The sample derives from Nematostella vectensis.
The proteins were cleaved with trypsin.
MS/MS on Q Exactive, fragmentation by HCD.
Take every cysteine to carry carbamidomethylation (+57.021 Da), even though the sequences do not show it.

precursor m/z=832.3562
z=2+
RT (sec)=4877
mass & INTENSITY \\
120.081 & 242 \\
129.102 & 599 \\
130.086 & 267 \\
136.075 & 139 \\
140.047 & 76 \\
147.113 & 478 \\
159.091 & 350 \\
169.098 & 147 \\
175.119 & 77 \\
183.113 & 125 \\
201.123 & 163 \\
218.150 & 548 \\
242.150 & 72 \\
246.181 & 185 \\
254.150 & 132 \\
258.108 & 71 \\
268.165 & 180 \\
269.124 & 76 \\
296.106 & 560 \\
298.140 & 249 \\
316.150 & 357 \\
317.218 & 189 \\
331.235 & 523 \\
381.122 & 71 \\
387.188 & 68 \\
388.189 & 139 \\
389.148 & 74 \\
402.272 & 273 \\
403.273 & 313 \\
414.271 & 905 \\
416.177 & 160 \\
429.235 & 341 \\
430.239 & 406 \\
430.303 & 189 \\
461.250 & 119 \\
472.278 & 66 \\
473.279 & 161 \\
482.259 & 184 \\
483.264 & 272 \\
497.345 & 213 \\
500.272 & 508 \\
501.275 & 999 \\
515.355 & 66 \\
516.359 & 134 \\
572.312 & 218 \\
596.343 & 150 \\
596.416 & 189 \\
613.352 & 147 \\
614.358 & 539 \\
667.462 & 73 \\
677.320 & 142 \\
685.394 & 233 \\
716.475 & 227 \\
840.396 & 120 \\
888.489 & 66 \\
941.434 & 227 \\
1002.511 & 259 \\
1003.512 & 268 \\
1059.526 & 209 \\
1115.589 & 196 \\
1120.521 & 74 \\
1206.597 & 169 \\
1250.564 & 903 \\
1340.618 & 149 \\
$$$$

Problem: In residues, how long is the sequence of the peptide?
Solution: Residue count: 13.

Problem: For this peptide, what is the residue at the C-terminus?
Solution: K, that is, lysine.

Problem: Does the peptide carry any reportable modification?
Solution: No, there is none to report.

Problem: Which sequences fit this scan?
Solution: CYGDNITYTDWQK
ID confidence: confident

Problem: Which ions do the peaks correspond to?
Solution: y1-H2O 129.102; y1-NH3 130.086; immonium Y 136.075; y1 147.113; immonium W 159.091; a2 296.106; b3 381.122; y3 461.250; y5 677.320; y6 840.396; y7 941.434; y11 1340.618

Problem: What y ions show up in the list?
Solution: y1, y3, y5, y6, y7 and y11.

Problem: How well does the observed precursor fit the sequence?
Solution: Error in ppm: -0.3 (calculated m/z 832.3565).